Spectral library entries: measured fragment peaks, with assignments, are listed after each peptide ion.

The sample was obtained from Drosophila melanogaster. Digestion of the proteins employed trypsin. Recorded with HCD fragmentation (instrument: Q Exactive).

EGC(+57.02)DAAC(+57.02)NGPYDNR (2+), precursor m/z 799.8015
102.056 6 a1+
129.102 6
133.043 47 Imm-C(cam)
136.062 6
139.050 7
147.112 6
147.288 6
152.057 16
158.093 6 y1-NH3+
169.061 14 b2-H2O+
175.119 30 y1+
185.056 7
186.088 14
187.071 10 b2+
190.749 5
212.104 6
214.119 7
228.751 7
264.101 7
272.135 16 y2-NH3+
276.065 12 int. C(+57.02)D
289.162 100 y2+
289.196 9
294.181 7
303.771 9
307.104 8
329.091 40 b3-H2O+
333.086 9 int. GC(+57.02)D
347.101 20 b3+
353.108 21
404.125 8 int. GC(+57.02)DA
404.182 10
444.118 47 b4-H2O+
488.145 7
507.291 18
508.306 7
515.152 12 b5-H2O+
573.336 13
574.341 17
647.276 7 y5-NH3+
664.303 17 y5+
704.301 8 y6-NH3+
721.325 64 y6+
818.339 9 y7-NH3+
835.367 18 y7+
978.377 10 y8-NH3+
979.575 6
995.401 26 y8+
997.353 6
1066.434 17 y9+
1137.468 15 y10+
1252.490 7 y11+
Certainty: almost certain

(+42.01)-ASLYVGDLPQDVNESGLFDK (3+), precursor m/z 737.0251
101.071 10 Imm-Q
102.055 12 Imm-E
104.053 21
110.071 23
115.086 23
120.081 55 Imm-F
129.102 69 y1-H2O+
130.086 20 y1-NH3+
133.086 17
136.076 100 Imm-Y
147.112 31 y1+
157.097 14 int. VG
159.091 11
167.081 12
173.128 27 int. SL-CO
175.118 13
183.076 22 b2-H2O+
183.148 32 int. LP-CO
185.092 13
187.107 10
201.087 40 b2+
201.123 20 int. SL
211.143 21 int. LP
226.118 36 int. PQ
230.149 11
233.093 11
233.127 13
235.144 34 int. YV-CO
244.091 16 int. QD
249.158 10
261.123 12
262.140 30 y2+
263.139 20 int. YV
268.165 32
270.108 14
272.124 45 int. VGD
286.175 31 a3+
296.123 12
296.159 72 b3-H2O+
303.762 18
313.152 16
314.171 81 b3+
321.175 14
341.144 58 int. PQD
357.213 11
358.212 13
381.211 12
409.208 33 y3+
435.186 10 int. YVGD
440.213 13 int. PQDV
477.234 19 b4+
523.279 12
579.312 15 y5+
581.274 11
599.285 10
609.271 16
627.276 13
666.354 25
667.343 11
795.387 12 y7+
909.432 24 y8+
1123.522 12 y10+
1124.516 14 y10+ isotope
1349.626 14
Certainty: almost certain

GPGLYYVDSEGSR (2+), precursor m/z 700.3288
101.071 9
110.071 9
115.087 7
120.080 8
127.087 46 a2+
129.102 49
136.076 47 Imm-Y
143.118 9
145.059 7 int. GS
147.113 11
155.081 69 b2+
158.092 18 y1-NH3+
172.108 16
175.119 35 y1+
181.098 6
184.109 7 a3+
195.149 9
199.072 7
201.085 6
212.103 100 b3+
215.139 7
225.862 6
226.117 7
229.034 10
240.170 12
245.125 9 y2-NH3+
249.161 7
268.166 15 int. PGL
273.958 6
279.179 14
289.161 7
297.192 76 a4+
299.138 14
302.144 12 y3-NH3+
303.756 9
319.171 28 y3+
325.187 9 b4+
327.131 8
347.170 10
415.233 7
443.227 8
458.296 8
460.259 13
518.220 7 y5-NH3+
535.248 87 y5+
575.956 6
586.707 7
642.407 9
650.274 23 y6+
749.344 27 y7+
912.406 62 y8+
1075.468 54 y9+
1245.573 8 y11+
1246.603 8
Certainty: almost certain